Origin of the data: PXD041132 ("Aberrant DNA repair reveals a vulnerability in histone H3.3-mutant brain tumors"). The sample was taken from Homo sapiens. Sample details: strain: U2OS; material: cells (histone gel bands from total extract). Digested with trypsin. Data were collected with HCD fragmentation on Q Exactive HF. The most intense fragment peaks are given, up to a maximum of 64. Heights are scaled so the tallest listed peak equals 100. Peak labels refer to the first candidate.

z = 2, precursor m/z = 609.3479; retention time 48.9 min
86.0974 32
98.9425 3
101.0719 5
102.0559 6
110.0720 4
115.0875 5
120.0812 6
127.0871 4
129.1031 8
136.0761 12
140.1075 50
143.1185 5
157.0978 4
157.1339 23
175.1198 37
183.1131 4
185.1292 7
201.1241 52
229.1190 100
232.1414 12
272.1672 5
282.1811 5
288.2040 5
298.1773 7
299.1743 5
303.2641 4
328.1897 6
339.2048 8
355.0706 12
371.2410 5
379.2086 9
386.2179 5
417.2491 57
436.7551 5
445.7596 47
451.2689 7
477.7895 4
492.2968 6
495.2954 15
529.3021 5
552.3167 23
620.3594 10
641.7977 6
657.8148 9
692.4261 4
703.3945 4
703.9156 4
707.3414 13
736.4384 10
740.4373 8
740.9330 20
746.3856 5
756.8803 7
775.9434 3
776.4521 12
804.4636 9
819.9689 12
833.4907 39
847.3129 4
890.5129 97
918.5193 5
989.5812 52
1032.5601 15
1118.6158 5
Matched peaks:
- y1 +R, 175.1198
- y2 +I, 288.2040
- y3 +Y, 451.2689
- y4 +T, 552.3167
- y5 +K[Propionyl], 736.4384
- y6 +P, 833.4907
- y6++, 417.2491
- y7 +G, 890.5129
- y7++, 445.7596
- y8 +V, 989.5812
- y8++, 495.2954
- y9 +E, 1118.6158
- b2 +VE, 229.1190
- b3 +V, 328.1897
- y7-H2O++, 436.7551
- a2, 201.1241
- internal-VG-CO, 129.1031
- internal-VG, 157.0978
- internal-PK[Propionyl], 282.1811
- internal-GPK[Propionyl], 339.2048
- imm. L/I, 86.0974
- imm. E, 102.0559
- imm. Y, 136.0761
Candidates, best first: {"VEVGPK[Propionyl]TYIR": "90%"}
Modified residues: propionylation on K6
Monoisotopic mass: 1216.6816 Da
Mass error: -0.3 ppm
Bond coverage: 9 of 9
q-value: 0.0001
Species: Homo sapiens